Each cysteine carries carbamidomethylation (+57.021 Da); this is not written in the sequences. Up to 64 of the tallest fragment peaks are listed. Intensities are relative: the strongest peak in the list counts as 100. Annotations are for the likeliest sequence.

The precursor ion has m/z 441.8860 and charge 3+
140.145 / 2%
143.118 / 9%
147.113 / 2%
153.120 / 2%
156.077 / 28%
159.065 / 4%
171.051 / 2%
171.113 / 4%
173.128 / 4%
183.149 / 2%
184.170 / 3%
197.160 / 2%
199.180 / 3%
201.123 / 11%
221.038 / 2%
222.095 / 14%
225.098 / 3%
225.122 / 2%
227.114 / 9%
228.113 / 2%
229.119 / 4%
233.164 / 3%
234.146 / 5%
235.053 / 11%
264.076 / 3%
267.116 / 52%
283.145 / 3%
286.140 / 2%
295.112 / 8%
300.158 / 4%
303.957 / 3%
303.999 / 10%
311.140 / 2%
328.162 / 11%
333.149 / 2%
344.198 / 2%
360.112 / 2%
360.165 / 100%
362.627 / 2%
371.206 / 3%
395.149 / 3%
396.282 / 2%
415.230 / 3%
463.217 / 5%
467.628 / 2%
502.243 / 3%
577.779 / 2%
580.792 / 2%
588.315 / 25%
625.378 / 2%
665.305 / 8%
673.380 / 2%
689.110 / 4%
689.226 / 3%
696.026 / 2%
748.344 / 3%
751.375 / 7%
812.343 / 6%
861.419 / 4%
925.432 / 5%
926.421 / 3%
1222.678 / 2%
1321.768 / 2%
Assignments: 143.118 is a2, 665.305 is y5, 812.343 is y6, 463.217 is y7^2, 925.432 is y7, 234.146 is y2, 171.113 is b2, 748.344 is y6-CH4SO, 502.243 is y4, 371.206 is y3, 286.140 is b3, 147.113 is y1
First choice: VADLLM(ox)YMHSK
Estimated probability: 90%
PTMs: oxidation on M6
Molecular formula: C58H94N14O17S2
Calculated mass: 1322.6363 Da
Mass error: -0.1 ppm
From protein: Glyceraldehyde-3-phosphate dehydrogenase 2 (gapdh-2, Q5MJ86)
Taxon: Danio rerio
Observed mass: 1322.636 Da

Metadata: The sample analysed here came from Danio rerio. Outer segments isolated from dissected retinae, sucrose gradient enrichment, iST kit digestion (trypsin), iRT spike-in; nanoLC C18 (M-Class) on Q Exactive HF-X, DDA top20 HCD, label-free quantification. Sample details: material: photoreceptor outer segments (retina); genotype: bbs1 knockout; time: adult, 5 months; extract: sucrose gradient enriched outer segments. The protein sample was treated with trypsin for digestion. Dissociation method: HCD.